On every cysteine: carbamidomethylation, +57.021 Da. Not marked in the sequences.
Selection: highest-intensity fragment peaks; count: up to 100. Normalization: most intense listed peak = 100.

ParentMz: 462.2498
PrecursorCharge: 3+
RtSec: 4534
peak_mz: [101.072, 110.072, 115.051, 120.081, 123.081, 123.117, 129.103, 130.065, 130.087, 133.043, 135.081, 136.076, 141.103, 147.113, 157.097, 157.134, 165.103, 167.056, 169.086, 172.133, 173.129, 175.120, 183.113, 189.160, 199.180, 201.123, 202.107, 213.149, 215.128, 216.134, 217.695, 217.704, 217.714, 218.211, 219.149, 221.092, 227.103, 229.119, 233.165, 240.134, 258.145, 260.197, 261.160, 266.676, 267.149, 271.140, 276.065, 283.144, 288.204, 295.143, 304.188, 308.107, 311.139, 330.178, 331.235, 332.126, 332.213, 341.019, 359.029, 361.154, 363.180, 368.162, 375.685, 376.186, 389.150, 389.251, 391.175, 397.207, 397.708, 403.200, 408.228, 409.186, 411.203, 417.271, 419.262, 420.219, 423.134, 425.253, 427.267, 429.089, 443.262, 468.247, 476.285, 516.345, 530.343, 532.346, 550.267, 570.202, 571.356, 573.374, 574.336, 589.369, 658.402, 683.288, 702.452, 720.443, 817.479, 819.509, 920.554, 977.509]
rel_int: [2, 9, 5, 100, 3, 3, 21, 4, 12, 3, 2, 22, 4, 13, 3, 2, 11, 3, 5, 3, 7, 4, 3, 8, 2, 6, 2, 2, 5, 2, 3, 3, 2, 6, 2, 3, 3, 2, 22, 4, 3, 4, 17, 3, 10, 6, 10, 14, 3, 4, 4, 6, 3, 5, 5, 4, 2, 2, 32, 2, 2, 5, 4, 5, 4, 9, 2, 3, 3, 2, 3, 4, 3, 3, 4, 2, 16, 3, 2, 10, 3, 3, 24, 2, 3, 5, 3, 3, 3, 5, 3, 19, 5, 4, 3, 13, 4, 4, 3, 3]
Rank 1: IFFCDILSK[GG]K
How sure: 99%
Runners-up: n/a
Mods: a diglycine remnant of ubiquitin on K9
Precursor error: +4.0 ppm
Share of listed intensity explained: 43%
Protein: Ubiquitin-protein ligase E3B (UBE3B, Q7Z3V4)
Observed mass: 1383.728 Da
Ion assignments:
y1 +K: 147.11
y2 +K[GG]: 389.25
y3 +S: 476.29
y4 +L: 589.37
y5 +I: 702.45
y6 +D: 817.48
y7 +C: 977.51
b2 +IF: 261.16
b3 +F: 408.23
b5 +CD: 683.29
y1-H2O: 129.10
y1-NH3: 130.09
y4-H2O: 571.36
a2: 233.17
int. CDI: 389.15
int. FCD: 423.13
int. LSK[GG]-H2O: 425.25
int. LSK[GG]: 443.26
int. FFCD: 570.20
immonium F: 120.08
immonium C(cam): 133.04

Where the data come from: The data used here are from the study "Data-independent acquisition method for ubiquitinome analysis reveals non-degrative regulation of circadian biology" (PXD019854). Sample source (organism): Homo sapiens. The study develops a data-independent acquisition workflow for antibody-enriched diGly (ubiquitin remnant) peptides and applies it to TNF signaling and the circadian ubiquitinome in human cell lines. Recorded for this sample: strain: U2OS; material: cells; treatment: MG132 (proteasome inhibitor); dose: 10 µM; time: 4 h; medium: DMEM with 10% fetal bovine serum; extract: diGly (K-ε-GG) antibody enrichment; fraction: pool P1. The protein sample was treated with trypsin for digestion. Spectra were acquired by HCD fragmentation; the instrument was Q Exactive.